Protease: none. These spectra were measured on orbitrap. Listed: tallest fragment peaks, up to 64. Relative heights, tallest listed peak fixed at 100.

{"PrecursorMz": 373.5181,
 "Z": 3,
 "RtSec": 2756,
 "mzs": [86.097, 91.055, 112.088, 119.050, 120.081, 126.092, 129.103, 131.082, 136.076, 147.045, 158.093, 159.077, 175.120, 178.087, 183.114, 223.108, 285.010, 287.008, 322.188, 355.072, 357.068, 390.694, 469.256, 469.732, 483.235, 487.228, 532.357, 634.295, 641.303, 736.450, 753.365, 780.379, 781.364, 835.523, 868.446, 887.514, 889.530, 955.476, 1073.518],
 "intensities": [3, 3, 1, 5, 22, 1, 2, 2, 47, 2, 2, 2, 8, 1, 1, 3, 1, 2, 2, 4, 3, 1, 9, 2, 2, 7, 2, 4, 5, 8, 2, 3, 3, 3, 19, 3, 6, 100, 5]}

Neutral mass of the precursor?
1117.532 Da, found by subtracting 1.00728 from the m/z and multiplying the difference by 3.

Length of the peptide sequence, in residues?
It has 9 residues.

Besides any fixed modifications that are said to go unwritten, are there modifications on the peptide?
No, none.

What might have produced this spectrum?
{"YSARGDFFR": "confident, 99%"}

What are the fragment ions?
m/z 112.088: Imm-R-NH3
m/z 120.081: Imm-F
m/z 131.082: SA-CO internal
m/z 136.076: Imm-Y
m/z 158.093: y1-NH3
m/z 159.077: SA internal
m/z 175.120: y1
m/z 223.108: a2
m/z 322.188: y2
m/z 390.694: y6-NH3++
m/z 469.256: y3
m/z 469.732: y8-NH3++
m/z 641.303: y5
m/z 780.379: y6-NH3
m/z 868.446: y7
m/z 955.476: y8

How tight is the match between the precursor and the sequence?
Calculated m/z 373.5174 implies an error of +1.8 ppm.